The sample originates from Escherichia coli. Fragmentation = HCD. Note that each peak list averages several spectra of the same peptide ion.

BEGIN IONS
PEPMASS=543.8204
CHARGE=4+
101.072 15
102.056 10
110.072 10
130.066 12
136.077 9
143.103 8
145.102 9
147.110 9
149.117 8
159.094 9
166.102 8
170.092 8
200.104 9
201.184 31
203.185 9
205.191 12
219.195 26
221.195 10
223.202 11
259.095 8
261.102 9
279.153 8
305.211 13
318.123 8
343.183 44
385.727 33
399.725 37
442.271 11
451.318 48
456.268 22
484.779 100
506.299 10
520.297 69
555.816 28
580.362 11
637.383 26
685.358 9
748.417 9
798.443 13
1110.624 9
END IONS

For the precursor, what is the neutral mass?
2171.252 Da, i.e. (m/z − 1.00728) × 4.

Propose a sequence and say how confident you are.
(itraq8)-HDAGLLGAALLAQGEK(itraq8) [near certain, 99%]

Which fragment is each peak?
484.779 → b7 2+
520.297 → b8 2+
451.318 → y1
343.183 → b4 2+
399.725 → b5 2+
555.816 → b9 2+
637.383 → y3
456.268 → b6 2+
101.072 → immonium Q
798.443 → b5
305.211 → cleaved tag
442.271 → b1
580.362 → y2
102.056 → immonium E
110.072 → immonium H
685.358 → b4
200.104 → AQ internal
748.417 → y4-NH3
1110.624 → b9
279.153 → b2 2+